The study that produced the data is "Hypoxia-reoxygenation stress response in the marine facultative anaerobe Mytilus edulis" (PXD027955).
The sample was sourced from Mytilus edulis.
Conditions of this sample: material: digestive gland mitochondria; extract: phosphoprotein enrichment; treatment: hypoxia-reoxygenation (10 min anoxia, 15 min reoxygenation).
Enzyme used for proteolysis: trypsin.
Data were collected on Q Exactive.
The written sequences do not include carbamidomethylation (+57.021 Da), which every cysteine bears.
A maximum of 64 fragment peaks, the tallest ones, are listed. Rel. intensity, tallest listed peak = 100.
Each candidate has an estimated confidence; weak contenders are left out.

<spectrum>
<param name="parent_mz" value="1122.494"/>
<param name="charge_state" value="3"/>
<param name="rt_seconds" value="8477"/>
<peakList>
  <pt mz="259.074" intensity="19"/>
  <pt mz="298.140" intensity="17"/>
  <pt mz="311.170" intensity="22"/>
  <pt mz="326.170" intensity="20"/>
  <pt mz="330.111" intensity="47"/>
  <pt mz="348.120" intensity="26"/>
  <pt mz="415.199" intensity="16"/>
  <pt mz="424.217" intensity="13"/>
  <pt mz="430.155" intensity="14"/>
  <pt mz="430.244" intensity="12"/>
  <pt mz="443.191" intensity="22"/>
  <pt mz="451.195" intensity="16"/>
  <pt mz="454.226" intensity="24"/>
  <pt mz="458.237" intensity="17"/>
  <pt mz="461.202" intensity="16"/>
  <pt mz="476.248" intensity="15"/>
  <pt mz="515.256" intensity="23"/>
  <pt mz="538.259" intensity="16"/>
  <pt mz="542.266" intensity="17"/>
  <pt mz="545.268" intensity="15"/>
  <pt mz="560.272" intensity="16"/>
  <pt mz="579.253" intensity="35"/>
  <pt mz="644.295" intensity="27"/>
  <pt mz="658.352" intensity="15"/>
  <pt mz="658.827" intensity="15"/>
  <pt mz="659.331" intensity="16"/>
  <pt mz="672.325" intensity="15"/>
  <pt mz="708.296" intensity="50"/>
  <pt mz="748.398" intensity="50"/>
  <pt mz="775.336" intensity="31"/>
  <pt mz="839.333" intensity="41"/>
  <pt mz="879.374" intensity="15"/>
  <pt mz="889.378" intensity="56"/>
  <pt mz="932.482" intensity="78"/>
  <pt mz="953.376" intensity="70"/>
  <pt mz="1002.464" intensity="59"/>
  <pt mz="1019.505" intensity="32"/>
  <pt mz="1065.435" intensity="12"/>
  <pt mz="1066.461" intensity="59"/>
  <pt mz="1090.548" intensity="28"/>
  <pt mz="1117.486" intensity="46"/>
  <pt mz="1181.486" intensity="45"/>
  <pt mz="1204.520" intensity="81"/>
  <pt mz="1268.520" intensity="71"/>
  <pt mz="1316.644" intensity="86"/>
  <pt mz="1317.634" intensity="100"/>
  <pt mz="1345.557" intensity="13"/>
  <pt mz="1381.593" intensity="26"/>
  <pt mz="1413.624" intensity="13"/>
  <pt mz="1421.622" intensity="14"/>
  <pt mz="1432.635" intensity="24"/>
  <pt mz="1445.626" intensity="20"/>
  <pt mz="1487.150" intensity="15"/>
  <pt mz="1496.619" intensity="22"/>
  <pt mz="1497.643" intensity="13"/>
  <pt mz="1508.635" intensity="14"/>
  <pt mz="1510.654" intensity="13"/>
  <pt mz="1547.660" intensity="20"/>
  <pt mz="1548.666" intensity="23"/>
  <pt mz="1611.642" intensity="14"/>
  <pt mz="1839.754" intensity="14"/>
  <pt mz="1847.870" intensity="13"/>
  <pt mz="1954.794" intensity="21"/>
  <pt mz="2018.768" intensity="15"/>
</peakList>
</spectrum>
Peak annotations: 451.195 is y3 +M[Oxidation]ER, 579.253 is y4 +Q, 708.296 is y5 +E, 839.333 is y6 +M, 953.376 is y7 +N, 1066.461 is y8 +L, 1181.486 is y9 +D, 1268.520 is y10 +S, 1381.593 is y11 +L, 1496.619 is y12 +D, 1611.642 is y13 +D, 2018.768 is y16 +DEY, 1345.557 is y22++, 476.248 is b5, 515.256 is y4-CH4SO, 644.295 is y5-CH4SO, 775.336 is y6-CH4SO, 889.378 is y7-CH4SO, 1002.464 is y8-CH4SO, 1117.486 is y9-CH4SO, 1204.520 is y10-CH4SO, 1432.635 is y12-CH4SO, 1547.660 is y13-CH4SO, 1839.754 is y15-CH4SO, 1954.794 is y16-CH4SO, 1065.435 is y17-NH3++, 311.170 is b4-H2O, 458.237 is b5-H2O, 545.268 is b6-H2O, 658.352 is b7-H2O, 1548.666 is y13-CH4SO M+1
Possible identities: {"GLGTFSLN[Deamidated]EDALKDEYDDLSDLNMEQM[Oxidation]ER": "80%", "anything else": "20%"}